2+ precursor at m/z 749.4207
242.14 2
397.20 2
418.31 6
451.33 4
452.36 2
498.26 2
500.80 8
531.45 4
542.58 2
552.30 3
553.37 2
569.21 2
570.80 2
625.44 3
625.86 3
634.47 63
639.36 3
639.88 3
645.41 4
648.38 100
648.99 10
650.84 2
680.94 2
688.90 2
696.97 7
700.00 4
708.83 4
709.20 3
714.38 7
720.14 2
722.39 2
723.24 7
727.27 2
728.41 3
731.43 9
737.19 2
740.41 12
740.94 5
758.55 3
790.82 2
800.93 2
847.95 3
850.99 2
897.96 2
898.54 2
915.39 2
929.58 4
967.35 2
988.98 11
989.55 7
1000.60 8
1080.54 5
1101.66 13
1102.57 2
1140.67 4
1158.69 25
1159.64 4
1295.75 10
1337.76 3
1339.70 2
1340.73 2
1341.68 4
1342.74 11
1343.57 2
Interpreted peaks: 397.20 = y4, 498.26 = y5, 1080.54 = y11, 418.31 = b1, 531.45 = b2, 645.41 = b3, 758.55 = b4, 929.58 = b6, 1000.60 = b7, 1101.66 = b8, 1158.69 = b9, 1295.75 = b10, 648.38 = b10(2+), 722.39 = y8-H2O, 723.24 = y8-NH3, 1140.67 = b9-H2O, 1102.57 = b8 13C, 1159.64 = b9 13C
Assignment: (tmtpro)-LLNLGNATGHPS (99%)
PTMs: a TMTpro tag on the N-terminus
Elemental formula: C59[13C]7H109N17[15N]2O20
Calculated monoisotopic mass: 1496.8272 Da
Precursor mass error: -0.2 ppm
Intensity explained: 47%
Bonds covered: 9 of 11
Protein match: Adenosylhomocysteinase (ahcY, A0ABY3WS63)
Position in protein: 397-408
Organism: Streptomyces formicae
Measured neutral mass: 1496.827 Da
Cleavage: one end was not made by the enzyme
Residues the ladder does not order: G5-N6, P11-S12

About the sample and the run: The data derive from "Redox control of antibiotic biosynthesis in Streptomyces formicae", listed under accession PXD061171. The sample analysed here came from Streptomyces formicae. Sample conditions: material: whole-cell biomass; medium: SFM agar; time: 5 days growth. The proteins were cleaved with trypsin. Recorded with CID fragmentation (instrument: Orbitrap Eclipse). Fragment tolerance: 0.5 m/z.